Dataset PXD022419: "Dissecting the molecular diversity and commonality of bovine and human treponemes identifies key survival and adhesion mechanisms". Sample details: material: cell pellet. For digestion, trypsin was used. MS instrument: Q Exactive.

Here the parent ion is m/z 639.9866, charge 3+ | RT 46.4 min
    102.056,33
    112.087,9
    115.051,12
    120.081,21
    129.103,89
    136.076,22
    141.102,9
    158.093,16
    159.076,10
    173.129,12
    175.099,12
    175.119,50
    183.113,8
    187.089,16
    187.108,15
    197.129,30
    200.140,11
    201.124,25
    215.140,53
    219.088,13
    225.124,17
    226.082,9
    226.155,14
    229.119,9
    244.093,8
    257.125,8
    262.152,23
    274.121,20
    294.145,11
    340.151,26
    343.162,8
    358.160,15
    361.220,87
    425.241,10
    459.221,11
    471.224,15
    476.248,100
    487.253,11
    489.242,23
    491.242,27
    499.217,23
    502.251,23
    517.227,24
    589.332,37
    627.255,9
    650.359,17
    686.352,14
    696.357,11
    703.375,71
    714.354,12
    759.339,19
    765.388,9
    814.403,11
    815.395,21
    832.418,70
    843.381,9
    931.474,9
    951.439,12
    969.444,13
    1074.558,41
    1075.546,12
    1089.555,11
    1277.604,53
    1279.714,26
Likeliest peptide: ELDIKDN[+0.9840]GTVENIDVSR
How sure: good, 95%
Other contenders: n/a
Chemical formula: C79H132N22O33 | Calculated monoisotopic mass: 1916.9327 Da | Share of listed intensity explained: 53% | Bond coverage: 9 of 16 | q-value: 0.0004 | Protein match: Uncharacterized protein (HMPREF9195_01905, A0AA87TEF7) | Precursor neutral mass: 1916.938 Da | Order not shown by the fragments: E1-D3, I4-N7, G8-V10
Peak labels: a1 (102.056), imm(R-NH3) (112.087), y1-NH3 (158.093), int(GT) (159.076), int(TV-CO) (173.129), y1 (175.119), int(TV-H2O) (183.113), int(VS) (187.108), int(TV) (201.124), a2 (215.140), b2-H2O (225.124), int(EN-H2O) (226.082), int(LD) (229.119), int(EN) (244.093), y2 (262.152), b3-H2O (340.151), int(VEN) (343.162), b3 (358.160), y3 (361.220), y4-NH3 (459.221), y4 (476.248), y5 (589.332), y6-NH3 (686.352), b6-H2O (696.357), y6 (703.375), y7-H2O (814.403), y7-NH3 (815.395), y7 (832.418), y10 (1089.555)